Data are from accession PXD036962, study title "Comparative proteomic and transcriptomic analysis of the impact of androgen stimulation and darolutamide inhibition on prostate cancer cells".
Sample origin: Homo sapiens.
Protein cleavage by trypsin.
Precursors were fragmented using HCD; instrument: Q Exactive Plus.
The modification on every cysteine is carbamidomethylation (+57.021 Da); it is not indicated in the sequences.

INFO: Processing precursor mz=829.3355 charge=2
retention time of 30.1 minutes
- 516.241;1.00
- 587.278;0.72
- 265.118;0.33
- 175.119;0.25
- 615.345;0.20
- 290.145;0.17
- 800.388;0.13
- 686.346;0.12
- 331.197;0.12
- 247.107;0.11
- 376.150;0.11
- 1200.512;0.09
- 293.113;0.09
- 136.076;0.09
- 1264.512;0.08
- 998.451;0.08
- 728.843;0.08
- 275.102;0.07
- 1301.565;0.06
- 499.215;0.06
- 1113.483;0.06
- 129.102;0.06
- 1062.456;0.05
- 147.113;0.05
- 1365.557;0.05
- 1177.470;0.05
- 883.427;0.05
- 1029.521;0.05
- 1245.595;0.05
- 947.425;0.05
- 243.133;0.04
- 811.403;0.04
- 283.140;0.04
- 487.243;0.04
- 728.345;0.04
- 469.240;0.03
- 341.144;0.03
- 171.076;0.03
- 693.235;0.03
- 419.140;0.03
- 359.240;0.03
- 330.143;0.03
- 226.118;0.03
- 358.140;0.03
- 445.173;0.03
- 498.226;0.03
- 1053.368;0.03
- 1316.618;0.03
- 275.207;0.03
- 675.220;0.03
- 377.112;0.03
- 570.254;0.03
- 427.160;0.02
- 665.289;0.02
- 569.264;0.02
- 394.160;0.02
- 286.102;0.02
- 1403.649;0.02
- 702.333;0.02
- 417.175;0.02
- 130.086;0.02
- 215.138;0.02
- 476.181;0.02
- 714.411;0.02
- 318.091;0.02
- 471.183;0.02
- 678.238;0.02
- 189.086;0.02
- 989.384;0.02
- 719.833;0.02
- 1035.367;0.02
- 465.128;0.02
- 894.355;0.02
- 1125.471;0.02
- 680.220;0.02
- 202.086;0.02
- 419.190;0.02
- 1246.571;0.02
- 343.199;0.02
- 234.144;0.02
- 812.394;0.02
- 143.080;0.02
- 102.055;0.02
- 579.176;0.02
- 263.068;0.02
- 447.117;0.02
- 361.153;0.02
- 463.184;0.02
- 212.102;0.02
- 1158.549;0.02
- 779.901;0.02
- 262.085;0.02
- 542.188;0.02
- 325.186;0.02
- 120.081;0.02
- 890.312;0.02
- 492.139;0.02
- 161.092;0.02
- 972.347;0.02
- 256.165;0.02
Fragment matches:
mz,ion
175.119,y1
290.145,y2
419.190,y3
516.241,y4
587.278,y5
686.346,y6
800.388,y7
947.425,y8
1062.456,y9
1177.470,y10
1264.512,y11
1365.557,y12
293.113,b2
394.160,b3
498.226,y4-18
499.215,y4-17
569.264,y5-18
570.254,y5-17
883.427,y8-64
998.451,y9-64
1113.483,y10-64
1200.512,y11-64
1301.565,y12-64
275.102,b2-18
376.150,b3-18
463.184,b4-18
693.235,b6-18
102.055,a1
265.118,a2
161.092,internal TS-28
171.076,internal TS-18
189.086,internal TS
262.085,internal M[Oxidation]N
263.068,internal DM[Oxidation]
318.091,internal SDD
361.153,internal M[Oxidation]NV
377.112,internal DM[Oxidation]N
419.140,internal TSDD
465.128,internal SDDM[Oxidation]
476.181,internal DM[Oxidation]NV
492.139,internal DDM[Oxidation]N
136.076,Imm-Y
Candidates: {"EYTSDDM[Oxidation]NVAPEDR": "99%"}
Elemental formula: C66H100N18O30S; Theoretical neutral mass: 1656.6573 Da; Error: -0.5 ppm; Backbone bonds with an ion: 12 of 13; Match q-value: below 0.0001; Protein: Brefeldin A-inhibited guanine nucleotide-exchange protein 1 (ARFGEF1, Q9Y6D6); Protein positions: 1363-1376; Neutral mass: 1656.656 Da; Order not shown by the fragments: E1-Y2